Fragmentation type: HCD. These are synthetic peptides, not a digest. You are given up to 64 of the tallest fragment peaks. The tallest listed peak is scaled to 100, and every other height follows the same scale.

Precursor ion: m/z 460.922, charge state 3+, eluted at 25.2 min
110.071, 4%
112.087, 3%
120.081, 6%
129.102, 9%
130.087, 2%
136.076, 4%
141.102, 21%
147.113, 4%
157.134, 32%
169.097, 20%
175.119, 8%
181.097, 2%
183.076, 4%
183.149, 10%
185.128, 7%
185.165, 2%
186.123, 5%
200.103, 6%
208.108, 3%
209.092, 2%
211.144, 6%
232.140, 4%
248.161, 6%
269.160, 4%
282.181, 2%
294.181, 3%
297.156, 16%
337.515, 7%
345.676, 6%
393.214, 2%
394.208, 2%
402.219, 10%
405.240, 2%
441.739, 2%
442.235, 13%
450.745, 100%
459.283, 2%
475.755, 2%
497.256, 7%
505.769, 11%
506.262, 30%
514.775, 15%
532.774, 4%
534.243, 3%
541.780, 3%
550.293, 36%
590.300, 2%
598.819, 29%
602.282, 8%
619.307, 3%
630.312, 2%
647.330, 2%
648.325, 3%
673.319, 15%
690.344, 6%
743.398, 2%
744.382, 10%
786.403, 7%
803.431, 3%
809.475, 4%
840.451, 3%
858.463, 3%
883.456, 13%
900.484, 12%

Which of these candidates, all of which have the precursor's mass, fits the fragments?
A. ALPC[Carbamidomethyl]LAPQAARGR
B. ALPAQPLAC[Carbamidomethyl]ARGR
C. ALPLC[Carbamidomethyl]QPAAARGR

B, which is ALPAQPLAC[Carbamidomethyl]ARGR. Count the b and y ions that match: 7 for A, 15 for B and 7 for C.

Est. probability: 0.99
Labelled peaks: 112.087 -> imm. R-NH3; 141.102 -> int. PA-CO; 157.134 -> a2; 169.097 -> int. PA; 175.119 -> y1; 183.149 -> int. LP-CO; 185.128 -> b2; 200.103 -> int. AQ; 211.144 -> int. LP; 232.140 -> y2; 282.181 -> b3; 297.156 -> int. PAQ; 345.676 -> y6^2; 394.208 -> int. PAQP; 402.219 -> y7^2; 442.235 -> y8-NH3^2; 450.745 -> y8^2; 459.283 -> y4; 506.262 -> y9-NH3^2; 514.775 -> y9^2; 541.780 -> y10-NH3^2; 550.293 -> y10^2; 590.300 -> y11-NH3^2; 598.819 -> y11^2; 602.282 -> y5-NH3; 619.307 -> y5; 673.319 -> y6-NH3; 690.344 -> y6; 786.403 -> y7-NH3; 803.431 -> y7; 883.456 -> y8-NH3; 900.484 -> y8